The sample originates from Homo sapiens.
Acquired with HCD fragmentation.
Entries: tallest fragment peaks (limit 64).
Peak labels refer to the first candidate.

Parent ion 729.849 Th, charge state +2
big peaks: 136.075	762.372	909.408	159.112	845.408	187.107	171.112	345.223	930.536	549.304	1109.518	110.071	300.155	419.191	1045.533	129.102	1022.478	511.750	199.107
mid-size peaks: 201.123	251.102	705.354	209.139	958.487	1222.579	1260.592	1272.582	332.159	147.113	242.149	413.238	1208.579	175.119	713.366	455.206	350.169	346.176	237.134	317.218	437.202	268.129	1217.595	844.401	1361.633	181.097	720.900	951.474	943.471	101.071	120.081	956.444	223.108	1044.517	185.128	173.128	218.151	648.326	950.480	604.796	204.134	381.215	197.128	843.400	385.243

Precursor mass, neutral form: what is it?
It comes to 1457.683 Da, via (m/z − 1.00728) × 2.

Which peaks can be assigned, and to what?
175.119 y1
345.223 y3
648.326 y6
705.354 y7
762.372 y8
909.408 y9
455.206 y9^2+
1022.478 y10
511.750 y10^2+
1109.518 y11
1272.582 y12
187.107 b2
350.169 b3
437.202 b4
845.408 y9-CH4SO
958.487 y10-CH4SO
1208.579 y12-CH4SO
332.159 b3-H2O
419.191 b4-H2O
159.112 a2
171.112 internal GL
173.128 internal SI-CO
201.123 internal SI
223.108 internal YS-CO
251.102 internal YS
136.075 immonium Y

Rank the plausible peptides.
SVYSIM(+15.99)GGSTDGLR
Assignment confidence: confident

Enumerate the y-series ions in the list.
y1, y3, y6, y7, y8, y9, y10, y11 and y12.